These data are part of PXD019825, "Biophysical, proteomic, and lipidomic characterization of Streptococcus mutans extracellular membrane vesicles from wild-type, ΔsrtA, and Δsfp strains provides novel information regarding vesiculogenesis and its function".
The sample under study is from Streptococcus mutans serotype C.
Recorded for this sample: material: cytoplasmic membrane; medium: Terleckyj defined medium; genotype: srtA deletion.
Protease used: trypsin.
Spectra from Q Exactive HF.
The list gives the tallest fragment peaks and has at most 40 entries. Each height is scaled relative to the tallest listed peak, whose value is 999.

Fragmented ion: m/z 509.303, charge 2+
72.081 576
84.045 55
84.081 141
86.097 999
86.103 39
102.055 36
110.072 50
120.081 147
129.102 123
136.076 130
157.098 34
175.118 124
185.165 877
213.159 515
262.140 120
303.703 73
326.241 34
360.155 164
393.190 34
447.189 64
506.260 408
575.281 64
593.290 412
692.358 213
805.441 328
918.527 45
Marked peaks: y2 +DK at 262.140; y4 +PF at 506.260; y5 +S at 593.290; y6 +V at 692.358; y7 +L at 805.441; y8 +L at 918.527; b2 +VL at 213.159; b3 +L at 326.241; y1-H2O at 129.102; y5-H2O at 575.281; a2 at 185.165; int PFD at 360.155; int SPFD at 447.189; imm V at 72.081; imm K-NH3 at 84.081; imm L/I at 86.097; imm F at 120.081
Candidates, best first:
* VLLVSPFDK [99%]
Modifications: none; Theoretical neutral mass: 1016.5906 Da; Matched intensity: 90%; Source protein: Ribosome-recycling factor (frr, Q8DSY2); Location: 64-72; Order not shown by the fragments: P6-F7, D8-K9